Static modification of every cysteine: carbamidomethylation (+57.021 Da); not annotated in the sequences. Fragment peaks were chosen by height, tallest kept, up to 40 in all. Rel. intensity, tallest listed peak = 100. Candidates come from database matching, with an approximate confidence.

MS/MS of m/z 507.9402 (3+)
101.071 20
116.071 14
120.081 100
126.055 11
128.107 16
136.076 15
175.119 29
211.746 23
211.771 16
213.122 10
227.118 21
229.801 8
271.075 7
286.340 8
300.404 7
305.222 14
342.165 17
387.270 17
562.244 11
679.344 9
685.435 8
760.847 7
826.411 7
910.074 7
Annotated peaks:
- y1, 175.12
- y3, 387.27
- y6, 685.44
- b2, 213.12
- b3, 342.17
- b5, 562.24
- a1, 128.11
- imm Q, 101.07
- imm F, 120.08
- imm Y, 136.08
Potential peptides:
1. (ac)-LGEYGFQNALIVR, probable, 85%
Mods: acetylation on the N-terminus; Formula: C70H108N18O20; Monoisotopic mass: 1520.7987 Da; Precursor error: +0.0 ppm; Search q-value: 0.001; Source protein: Albumin (ALB, P02769); Location: 421-433; Protein's organism: Bos taurus

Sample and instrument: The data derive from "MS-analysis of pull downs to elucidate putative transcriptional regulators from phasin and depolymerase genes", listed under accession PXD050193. This sample is of Cupriavidus necator H16 origin. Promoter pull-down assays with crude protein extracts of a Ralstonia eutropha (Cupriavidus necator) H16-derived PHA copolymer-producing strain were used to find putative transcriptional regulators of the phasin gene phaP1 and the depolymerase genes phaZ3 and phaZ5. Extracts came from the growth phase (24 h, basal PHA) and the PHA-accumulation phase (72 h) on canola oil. Sample details: strain: Re2058/pCB113 (derived from H16); material: promoter pull-down eluate from crude protein extract; medium: mineral salts medium with canola oil and urea; treatment: promoter DNA pull-down. Proteins were subjected to digestion with trypsin. Mass spectrometer: Q Exactive HF. Processing: isotope clusters collapsed and converted to charge 1; other peaks left as measured.